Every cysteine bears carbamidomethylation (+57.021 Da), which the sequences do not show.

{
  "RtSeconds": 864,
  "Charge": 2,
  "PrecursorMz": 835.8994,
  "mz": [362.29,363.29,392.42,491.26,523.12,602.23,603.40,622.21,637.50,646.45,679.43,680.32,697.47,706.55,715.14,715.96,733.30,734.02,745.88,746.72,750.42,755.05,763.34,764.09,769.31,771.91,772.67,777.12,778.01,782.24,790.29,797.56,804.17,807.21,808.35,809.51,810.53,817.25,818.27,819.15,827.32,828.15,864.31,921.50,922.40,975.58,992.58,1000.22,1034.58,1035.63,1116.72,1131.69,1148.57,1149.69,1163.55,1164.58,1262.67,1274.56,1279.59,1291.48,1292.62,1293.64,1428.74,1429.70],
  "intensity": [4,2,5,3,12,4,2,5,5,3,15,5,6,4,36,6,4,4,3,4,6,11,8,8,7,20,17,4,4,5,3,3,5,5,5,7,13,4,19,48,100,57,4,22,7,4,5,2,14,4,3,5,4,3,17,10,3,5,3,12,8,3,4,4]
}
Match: KNHQEINQGVMCGR
How sure: confident
Molecular formula: C66H111N25O22S2 | Calculated monoisotopic mass: 1669.7777 Da | Observed mass: 1669.784 Da | Residues whose order the peaks leave open: N7-Q8, C12-R14
Peak annotations: b3-H2O (362.29), b4-NH3 (491.26), y4 (523.12), y5 (622.21), y11^2+ (646.45), y6 (679.43), y6 iso1 (680.32), y12^2+ (715.14), b6-NH3 (733.30), b6 (750.42), y13^2+ (771.91), y7-NH3 (790.29), prec-H2O^2+ (827.32), y8 (921.50), y8 iso1 (922.40), b8-NH3 (975.58), b8 (992.58), y9 (1034.58), y9 iso1 (1035.63), b10-NH3 (1131.69), b10 (1148.57), b10 iso1 (1149.69), y10 (1163.55), y10 iso1 (1164.58), b11-NH3 (1262.67), y11-NH3 (1274.56), b11 (1279.59), y11 (1291.48), y11 iso1 (1292.62), y12 (1428.74), y12 iso1 (1429.70)

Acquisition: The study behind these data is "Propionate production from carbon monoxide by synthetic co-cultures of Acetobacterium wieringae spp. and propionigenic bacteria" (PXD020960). Species in the dataset: Acetobacterium wieringae and Anaerotignum neopropionicum DSM 3847. The sample: strain: Acetobacterium wieringae strain JM + Anaerotignum neopropionicum DSM 3847; material: cell pellet; treatment: carbon monoxide with 20 mM acetate; medium: basal medium with 1 mM formate, 0.1 g/L yeast extract, 20 mM acetate, CO/N2/CO2 (50:30:20) headspace; time: day 15; extract: SDS lysate, in-gel trypsin digest; fraction: gel slice 1. The enzyme used for digestion was trypsin. Instrument: LTQ Orbitrap (fragmentation by CID). Low-resolution MS/MS; allow 0.5 m/z on fragment masses.